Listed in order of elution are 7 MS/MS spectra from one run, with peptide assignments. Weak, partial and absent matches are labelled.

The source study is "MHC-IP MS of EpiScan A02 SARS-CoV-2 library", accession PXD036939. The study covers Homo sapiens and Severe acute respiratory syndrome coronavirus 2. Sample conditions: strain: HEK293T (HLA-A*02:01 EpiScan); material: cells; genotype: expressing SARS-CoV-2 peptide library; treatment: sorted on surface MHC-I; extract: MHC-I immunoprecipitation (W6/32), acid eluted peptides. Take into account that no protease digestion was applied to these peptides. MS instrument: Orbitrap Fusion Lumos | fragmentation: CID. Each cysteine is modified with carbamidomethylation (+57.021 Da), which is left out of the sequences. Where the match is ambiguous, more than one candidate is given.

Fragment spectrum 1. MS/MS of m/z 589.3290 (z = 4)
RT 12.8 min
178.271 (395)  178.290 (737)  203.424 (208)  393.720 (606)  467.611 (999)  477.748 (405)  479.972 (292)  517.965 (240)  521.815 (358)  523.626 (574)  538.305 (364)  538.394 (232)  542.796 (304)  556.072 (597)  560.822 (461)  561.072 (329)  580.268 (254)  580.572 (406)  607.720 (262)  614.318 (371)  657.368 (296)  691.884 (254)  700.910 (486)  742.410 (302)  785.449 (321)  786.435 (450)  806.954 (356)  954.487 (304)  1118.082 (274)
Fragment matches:
786.435: y7
393.720: y7 2+
521.815: y9 2+ +KK
700.910: y12 2+ +TKE
467.611: y12 3+
806.954: y14 2+ +PD
538.305: y14 3+
614.318: b6
742.410: b7 +K
954.487: b9 +PD
477.748: b9 2+
523.626: b14 3+
Proposed peptide: AGEKVEKPDTKEKKPEAKKVD [90%]
Share of listed intensity explained: 49% | Bonds covered: 5 of 20 | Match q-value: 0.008 | Precursor neutral mass: 2353.287 Da

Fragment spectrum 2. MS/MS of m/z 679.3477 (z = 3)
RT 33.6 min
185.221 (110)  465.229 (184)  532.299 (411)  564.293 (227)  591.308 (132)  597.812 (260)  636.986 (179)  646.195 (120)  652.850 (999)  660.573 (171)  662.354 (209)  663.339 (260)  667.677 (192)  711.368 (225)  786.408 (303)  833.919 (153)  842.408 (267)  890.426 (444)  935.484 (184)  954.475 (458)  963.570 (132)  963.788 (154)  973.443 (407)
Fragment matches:
465.229: y5
564.293: y6 +V
711.368: y7 +F
842.408: y8 +M
973.443: y9 +M
890.426: y16 2+
954.475: y17 2+ +K
935.484: b8
532.299: b9 2+ +K
597.812: b10 2+ +M
663.339: b11 2+ +M
786.408: b13 2+ +FV
Proposed peptide: KKDAKSNYKMMFVKSSGS [90%]
Share of listed intensity explained: 59% | Bonds covered: 8 of 17 | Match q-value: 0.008 | Precursor neutral mass: 2035.021 Da

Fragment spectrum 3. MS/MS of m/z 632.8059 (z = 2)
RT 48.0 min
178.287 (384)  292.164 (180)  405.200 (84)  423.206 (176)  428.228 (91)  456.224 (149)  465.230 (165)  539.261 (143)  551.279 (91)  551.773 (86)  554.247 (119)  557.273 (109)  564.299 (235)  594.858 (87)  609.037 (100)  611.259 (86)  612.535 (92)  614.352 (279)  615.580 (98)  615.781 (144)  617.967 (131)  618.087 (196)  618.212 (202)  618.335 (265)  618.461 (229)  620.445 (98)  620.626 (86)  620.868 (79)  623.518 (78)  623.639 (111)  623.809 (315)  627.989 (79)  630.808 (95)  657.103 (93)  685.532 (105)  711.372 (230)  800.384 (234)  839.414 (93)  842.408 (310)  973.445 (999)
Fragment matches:
465.230: y5
564.299: y6 +V
711.372: y7 +F
842.408: y8 +M
973.445: y9 +M
551.279: y10 2+ +K
292.164: b2 +YK
423.206: b3 +M
554.247: b4 +M
800.384: b6 +FV
551.773: b9 2+ +KSS
Proposed peptide: YKMMFVKSSGS [99%]
Share of listed intensity explained: 41% | Bonds covered: 7 of 10 | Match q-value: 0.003 | Precursor neutral mass: 1263.597 Da

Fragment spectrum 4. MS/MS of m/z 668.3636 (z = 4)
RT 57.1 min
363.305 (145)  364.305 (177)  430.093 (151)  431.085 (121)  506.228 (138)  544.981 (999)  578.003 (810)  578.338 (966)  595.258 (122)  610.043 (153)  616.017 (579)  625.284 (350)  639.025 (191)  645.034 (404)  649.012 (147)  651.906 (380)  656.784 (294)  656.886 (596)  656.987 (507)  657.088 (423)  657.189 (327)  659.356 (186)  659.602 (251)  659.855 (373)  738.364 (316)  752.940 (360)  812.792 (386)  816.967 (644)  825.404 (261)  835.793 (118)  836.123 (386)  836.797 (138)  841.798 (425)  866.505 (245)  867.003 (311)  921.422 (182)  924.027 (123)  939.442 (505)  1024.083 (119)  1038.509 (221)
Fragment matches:
625.284: y5
738.364: y6 +I
825.404: y7 +S
939.442: y8 +N
1038.509: y9 +V
752.940: b14 2+
816.967: b15 2+ +Q
544.981: b15 3+
866.505: b16 2+ +V
578.003: b16 3+
616.017: b17 3+ +N
645.034: b18 3+ +S
812.792: b22 3+
841.798: b23 3+ +S
921.422: y8-H2O
578.338: b16 3+ isotope
867.003: b16 2+ isotope
Proposed peptide: KKKRGSYRGGSISVQVNSIKFDSE [90%]
Share of listed intensity explained: 59% | Bonds covered: 8 of 23 | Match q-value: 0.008 | Precursor neutral mass: 2669.425 Da

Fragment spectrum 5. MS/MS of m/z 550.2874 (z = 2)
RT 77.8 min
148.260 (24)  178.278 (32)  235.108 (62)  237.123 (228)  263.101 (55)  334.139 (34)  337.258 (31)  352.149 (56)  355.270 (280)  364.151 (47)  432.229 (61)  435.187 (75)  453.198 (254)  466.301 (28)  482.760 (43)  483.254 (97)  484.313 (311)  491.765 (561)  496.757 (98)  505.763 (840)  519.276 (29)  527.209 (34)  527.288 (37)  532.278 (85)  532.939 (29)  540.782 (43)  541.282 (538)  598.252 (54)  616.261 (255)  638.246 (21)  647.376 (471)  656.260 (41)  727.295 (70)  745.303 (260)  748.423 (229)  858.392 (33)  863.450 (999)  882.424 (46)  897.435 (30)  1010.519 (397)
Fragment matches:
237.123: y2 +FA
352.149: y3 +D
453.198: y4 +T
616.261: y5 +Y
745.303: y6 +E
858.392: y7 +I
355.270: b3 +KLI
484.313: b4 +E
647.376: b5 +Y
748.423: b6 +T
863.450: b7 +D
432.229: b7 2+
1010.519: b8 +F
505.763: b8 2+
334.139: y3-H2O
435.187: y4-H2O
598.252: y5-H2O
727.295: y6-H2O
337.258: b3-H2O
466.301: b4-H2O
496.757: b8-H2O 2+
541.282: precursor-H2O 2+
235.108: DF-CO internal
263.101: DF internal
364.151: TDF internal
527.209: YTDF internal
Proposed peptide: KLIEYTDFA [98%]
Share of listed intensity explained: 84% | Bonds covered: 7 of 8 | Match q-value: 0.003 | Precursor neutral mass: 1098.560 Da

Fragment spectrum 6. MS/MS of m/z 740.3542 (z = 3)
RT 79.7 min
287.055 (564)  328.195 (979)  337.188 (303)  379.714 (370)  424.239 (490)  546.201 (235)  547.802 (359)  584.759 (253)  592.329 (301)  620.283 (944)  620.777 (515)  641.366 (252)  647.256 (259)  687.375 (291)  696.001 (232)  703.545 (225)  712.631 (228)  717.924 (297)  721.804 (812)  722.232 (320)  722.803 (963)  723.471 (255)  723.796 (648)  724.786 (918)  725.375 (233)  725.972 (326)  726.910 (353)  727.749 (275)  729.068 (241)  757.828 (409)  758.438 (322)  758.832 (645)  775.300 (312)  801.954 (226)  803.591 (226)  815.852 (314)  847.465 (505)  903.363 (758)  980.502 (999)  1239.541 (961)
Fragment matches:
980.502: y11
546.201: b5
647.256: b6 +T
775.300: b7 +Q
903.363: b8 +Q
1239.541: b12
Proposed peptide: (+42.01)-SSEAETQQPPAAPPAAPALSAAD [60%]
Precursor neutral mass: 2218.041 Da

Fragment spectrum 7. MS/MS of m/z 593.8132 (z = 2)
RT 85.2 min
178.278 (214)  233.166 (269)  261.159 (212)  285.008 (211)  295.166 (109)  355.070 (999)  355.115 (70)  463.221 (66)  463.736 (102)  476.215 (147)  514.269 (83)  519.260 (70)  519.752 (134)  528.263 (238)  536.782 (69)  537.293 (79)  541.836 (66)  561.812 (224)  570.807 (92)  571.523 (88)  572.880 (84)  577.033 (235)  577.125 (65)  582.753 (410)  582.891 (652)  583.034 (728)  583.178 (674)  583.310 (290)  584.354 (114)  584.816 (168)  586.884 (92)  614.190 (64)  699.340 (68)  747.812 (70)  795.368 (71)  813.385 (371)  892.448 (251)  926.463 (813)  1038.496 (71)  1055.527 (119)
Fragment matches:
295.166: y2 +YL
699.340: y5 +KEM(+15.99)
813.385: y6 +N
926.463: y7 +L
463.736: y7 2+
261.159: b2 +FL
892.448: b7
1055.527: b8 +Y
528.263: b8 2+
795.368: y6-H2O
1038.496: b8-NH3
519.260: b8-H2O 2+
519.752: b8-NH3 2+
233.166: a2
561.812: precursor-CH4SO 2+
584.816: precursor-H2O 2+
Proposed peptide: FLLNKEM(+15.99)YL [95%]
Share of listed intensity explained: 37% | Bonds covered: 5 of 8 | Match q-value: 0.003 | Precursor neutral mass: 1185.612 Da